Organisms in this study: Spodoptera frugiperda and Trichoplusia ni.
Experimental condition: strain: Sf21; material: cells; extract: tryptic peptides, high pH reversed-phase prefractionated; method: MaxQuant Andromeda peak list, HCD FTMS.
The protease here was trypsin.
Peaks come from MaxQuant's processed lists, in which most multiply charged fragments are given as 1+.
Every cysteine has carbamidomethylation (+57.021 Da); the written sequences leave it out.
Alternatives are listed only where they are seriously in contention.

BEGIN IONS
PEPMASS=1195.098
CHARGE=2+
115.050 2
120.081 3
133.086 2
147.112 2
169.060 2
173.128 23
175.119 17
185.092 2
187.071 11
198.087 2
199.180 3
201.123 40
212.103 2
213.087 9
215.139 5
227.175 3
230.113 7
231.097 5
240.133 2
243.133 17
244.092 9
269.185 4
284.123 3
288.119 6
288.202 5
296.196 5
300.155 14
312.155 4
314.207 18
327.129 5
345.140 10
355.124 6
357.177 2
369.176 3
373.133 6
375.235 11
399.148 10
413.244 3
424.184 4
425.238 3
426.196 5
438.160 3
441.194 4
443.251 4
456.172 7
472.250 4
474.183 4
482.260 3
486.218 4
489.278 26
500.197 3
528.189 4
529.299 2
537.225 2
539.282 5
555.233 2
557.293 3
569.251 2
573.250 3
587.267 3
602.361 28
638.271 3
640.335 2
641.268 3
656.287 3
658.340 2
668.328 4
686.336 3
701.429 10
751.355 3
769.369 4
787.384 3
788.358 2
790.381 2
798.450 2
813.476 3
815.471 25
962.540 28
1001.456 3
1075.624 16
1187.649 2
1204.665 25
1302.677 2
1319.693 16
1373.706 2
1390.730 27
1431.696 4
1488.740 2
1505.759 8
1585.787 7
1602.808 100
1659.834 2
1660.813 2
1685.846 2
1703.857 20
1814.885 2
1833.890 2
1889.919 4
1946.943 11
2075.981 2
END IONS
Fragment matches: y_1 +R 175.119 | y_2 +L 288.202 | y_3 +S 375.235 | y_4 +N 489.278 | y_5 +I 602.361 | y_6 +V 701.429 | y_7 +N 815.471 | y_8 +F 962.540 | y_9 +L 1075.624 | y_10 +E 1204.665 | y_11 +D 1319.693 | y_12 +A 1390.730 | y_13 +D 1505.759 | y_14 +P 1602.808 | y_15 +T 1703.857 | y_17 +GE 1889.919 | y_18 +G 1946.943 | y_19 +E 2075.981 | b_2 +SL 201.123 | b_3 +L 314.207 | b_4 +E 443.251 | b_6 +GG 557.293 | b_7 +E 686.336 | b_8 +T 787.384 | y_4-NH3 472.250 | y_7-NH3 798.450 | y_10-NH3 1187.649 | y_11-NH3 1302.677 | y_12-NH3 1373.706 | y_13-NH3 1488.740 | y_14-NH3 1585.787 | y_15-H2O 1685.846 | y_16-H2O 1814.885 | b_3-H2O 296.196 | b_4-H2O 425.238 | b_5-H2O 482.260 | b_6-H2O 539.282 | b_7-H2O 668.328 | b_8-H2O 769.369 | a_2 173.128 | a_6 529.299 | a_7 658.340 | internal GG 115.050 | internal EG-H2O 169.060 | internal PD-CO 185.092 | internal EG 187.071 | internal LL-CO 199.180 | internal PD 213.087 | internal LE-CO 215.139 | internal LL 227.175 | internal ET 231.097 | internal LE 243.133 | internal EGG 244.092 | internal PDA 284.123 | internal GET 288.119 | internal LEG 300.155 | internal GGET 345.140 | internal LEGG 357.177 | internal EGGE 373.133 | internal PDAD 399.148 | internal PDADE 528.189 | imm(F) 120.081
First choice: SLLEGGETPDADELFNVINSLR
Est. probability: 99%
PTMs: none
Calculated monoisotopic mass: 2388.1809 Da
Matched intensity: 85%
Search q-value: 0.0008
Protein match: Cohesin subunit SA-1 isoform X1 (LOC118272434, A0A2H1W7V1)
Taxon: Spodoptera frugiperda
Neutral mass: 2388.181 Da
Stretches of unproven order: S1-L2